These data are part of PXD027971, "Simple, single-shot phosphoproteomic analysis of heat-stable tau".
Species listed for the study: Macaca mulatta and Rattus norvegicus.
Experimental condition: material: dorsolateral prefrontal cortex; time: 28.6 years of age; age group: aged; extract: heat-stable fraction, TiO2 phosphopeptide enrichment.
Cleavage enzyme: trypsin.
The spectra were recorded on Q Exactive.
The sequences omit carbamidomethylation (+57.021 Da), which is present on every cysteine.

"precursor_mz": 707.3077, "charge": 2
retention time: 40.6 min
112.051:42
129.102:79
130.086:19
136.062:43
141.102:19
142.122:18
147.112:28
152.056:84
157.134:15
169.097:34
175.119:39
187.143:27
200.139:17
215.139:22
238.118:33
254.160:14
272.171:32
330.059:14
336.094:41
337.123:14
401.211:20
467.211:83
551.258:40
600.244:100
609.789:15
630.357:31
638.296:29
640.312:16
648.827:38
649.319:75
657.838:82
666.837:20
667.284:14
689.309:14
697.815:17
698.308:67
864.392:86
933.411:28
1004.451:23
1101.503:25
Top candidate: LTPAS(ph)PESSSTEK (confidence 0.90)
Calculated monoisotopic mass: 1412.6072 Da
Precursor error: -4.5 ppm
Cleavages seen: 4 of 12
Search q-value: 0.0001
Precursor neutral mass: 1412.601 Da
Peak annotations:
y_11(2+) 600.24
y_8 864.39
y_9-H3PO4(2+) 467.21
y_1-H2O 129.10
precursor-H2O(2+) 698.31
internal PAS(ph) 336.09
y_6 638.30
y_9-H3PO4 933.41
y_1 147.11
a_2 187.14
y_11-H3PO4 1101.50
y_10-H3PO4 1004.45
b_2 215.14
y_1-NH3 130.09